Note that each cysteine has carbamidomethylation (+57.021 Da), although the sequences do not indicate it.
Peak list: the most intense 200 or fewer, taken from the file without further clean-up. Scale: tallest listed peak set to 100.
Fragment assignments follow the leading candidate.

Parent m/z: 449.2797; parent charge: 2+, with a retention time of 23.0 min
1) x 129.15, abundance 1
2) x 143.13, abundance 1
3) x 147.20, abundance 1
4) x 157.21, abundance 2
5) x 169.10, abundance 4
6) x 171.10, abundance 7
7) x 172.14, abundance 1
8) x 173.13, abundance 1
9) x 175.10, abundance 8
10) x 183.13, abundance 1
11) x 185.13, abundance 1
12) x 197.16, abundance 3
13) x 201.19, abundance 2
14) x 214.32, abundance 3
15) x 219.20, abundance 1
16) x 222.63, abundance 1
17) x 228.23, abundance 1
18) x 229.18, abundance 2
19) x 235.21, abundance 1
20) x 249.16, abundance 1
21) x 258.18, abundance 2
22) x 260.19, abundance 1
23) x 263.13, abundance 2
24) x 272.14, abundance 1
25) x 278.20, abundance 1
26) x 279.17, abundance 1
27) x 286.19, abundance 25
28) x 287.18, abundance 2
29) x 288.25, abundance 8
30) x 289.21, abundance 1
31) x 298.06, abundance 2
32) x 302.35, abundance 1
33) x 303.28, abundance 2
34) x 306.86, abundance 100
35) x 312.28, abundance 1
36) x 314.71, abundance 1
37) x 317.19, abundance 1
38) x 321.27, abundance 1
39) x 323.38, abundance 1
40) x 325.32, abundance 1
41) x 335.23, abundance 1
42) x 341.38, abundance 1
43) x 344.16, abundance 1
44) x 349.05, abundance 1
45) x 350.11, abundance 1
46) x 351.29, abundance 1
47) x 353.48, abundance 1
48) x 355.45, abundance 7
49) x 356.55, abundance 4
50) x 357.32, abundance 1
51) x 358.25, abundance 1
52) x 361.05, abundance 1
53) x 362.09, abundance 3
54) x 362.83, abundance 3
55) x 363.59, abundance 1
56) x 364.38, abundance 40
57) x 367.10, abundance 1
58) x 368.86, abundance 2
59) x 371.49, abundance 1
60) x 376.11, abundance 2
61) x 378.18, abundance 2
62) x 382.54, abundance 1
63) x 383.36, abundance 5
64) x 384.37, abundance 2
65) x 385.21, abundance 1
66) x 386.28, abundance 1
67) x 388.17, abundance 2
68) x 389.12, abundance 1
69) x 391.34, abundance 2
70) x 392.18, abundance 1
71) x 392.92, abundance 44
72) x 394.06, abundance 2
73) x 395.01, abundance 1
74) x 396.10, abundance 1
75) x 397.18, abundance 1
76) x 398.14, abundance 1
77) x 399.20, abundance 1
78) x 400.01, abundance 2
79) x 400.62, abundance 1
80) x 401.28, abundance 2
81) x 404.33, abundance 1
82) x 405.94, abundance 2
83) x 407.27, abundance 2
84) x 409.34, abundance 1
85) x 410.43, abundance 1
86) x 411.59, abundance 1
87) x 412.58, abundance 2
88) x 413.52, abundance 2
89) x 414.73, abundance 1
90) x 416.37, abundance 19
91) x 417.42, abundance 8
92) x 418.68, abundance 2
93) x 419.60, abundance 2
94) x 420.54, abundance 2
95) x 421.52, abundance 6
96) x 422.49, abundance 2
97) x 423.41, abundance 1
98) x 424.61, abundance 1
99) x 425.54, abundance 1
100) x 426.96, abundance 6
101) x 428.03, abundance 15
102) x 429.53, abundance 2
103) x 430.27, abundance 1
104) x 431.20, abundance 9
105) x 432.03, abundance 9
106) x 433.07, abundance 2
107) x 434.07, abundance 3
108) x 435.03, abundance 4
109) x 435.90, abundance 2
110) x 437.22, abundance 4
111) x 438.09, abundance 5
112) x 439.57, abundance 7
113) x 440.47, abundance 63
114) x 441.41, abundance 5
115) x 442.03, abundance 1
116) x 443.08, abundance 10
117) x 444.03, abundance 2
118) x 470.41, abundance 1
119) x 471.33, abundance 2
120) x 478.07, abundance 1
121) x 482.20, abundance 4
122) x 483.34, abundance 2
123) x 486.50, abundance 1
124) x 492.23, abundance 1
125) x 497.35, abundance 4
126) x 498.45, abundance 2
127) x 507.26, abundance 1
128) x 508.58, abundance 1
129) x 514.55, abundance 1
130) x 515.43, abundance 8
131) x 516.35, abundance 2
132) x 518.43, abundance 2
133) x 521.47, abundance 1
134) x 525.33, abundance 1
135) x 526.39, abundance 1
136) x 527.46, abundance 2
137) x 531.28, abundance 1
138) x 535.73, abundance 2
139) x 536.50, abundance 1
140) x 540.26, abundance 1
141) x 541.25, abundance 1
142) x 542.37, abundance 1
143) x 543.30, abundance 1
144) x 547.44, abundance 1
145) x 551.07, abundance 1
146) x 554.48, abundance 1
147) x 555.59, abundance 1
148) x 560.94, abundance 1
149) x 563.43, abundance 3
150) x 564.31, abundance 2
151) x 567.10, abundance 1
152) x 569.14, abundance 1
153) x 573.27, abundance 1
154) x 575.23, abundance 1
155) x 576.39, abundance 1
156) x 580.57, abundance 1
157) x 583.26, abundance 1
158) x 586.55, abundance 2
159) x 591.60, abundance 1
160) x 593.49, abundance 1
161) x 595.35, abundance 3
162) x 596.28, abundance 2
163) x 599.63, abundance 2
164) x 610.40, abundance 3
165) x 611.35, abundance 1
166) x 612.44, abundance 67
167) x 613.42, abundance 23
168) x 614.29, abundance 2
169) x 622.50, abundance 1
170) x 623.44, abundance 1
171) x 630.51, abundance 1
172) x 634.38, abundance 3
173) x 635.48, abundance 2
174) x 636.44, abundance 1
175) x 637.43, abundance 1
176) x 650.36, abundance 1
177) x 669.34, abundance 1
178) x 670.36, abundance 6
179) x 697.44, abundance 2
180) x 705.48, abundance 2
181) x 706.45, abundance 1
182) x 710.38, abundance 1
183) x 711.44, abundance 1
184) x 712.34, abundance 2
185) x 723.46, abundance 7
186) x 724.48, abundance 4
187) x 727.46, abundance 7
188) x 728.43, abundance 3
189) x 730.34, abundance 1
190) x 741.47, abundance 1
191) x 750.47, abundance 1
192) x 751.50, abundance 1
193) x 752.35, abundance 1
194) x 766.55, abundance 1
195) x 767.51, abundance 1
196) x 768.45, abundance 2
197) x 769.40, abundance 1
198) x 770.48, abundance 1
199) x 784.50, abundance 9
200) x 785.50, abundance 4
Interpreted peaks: 175.10 y1 +R, 288.25 y2 +I, 416.37 y3 +K, 515.43 y4 +V, 612.44 y5 +P, 306.86 y5^2+, 727.46 y6 +D, 364.38 y6^2+, 784.50 y7 +G, 392.92 y7^2+, 171.10 b2 +LG, 286.19 b3 +D, 383.36 b4 +P, 482.20 b5 +V, 610.40 b6 +K, 723.46 b7 +I, 705.48 b7-H2O, 440.47 parent-H2O^2+, 516.35 y4 iso1, 611.35 b6 iso1, 613.42 y5 iso1, 706.45 b7-H2O iso1, 724.48 b7 iso1, 728.43 y6 iso1, 785.50 y7 iso1
Sequences that fit:
- LGDPVKIR: high, 99%
Calculated monoisotopic mass: 896.5444 Da
Error: +0.6 ppm
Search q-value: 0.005
Cleavage: one end was not made by the enzyme
Order not shown by the fragments: none

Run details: Conditions of this sample: run type: standard; material: synthetic tryptic peptide pool. MS2 spectra: CID, acquired on Orbitrap Fusion ETD. Fragment masses are of low resolution, good to about 0.5 m/z. Sample: chemically synthesised peptides.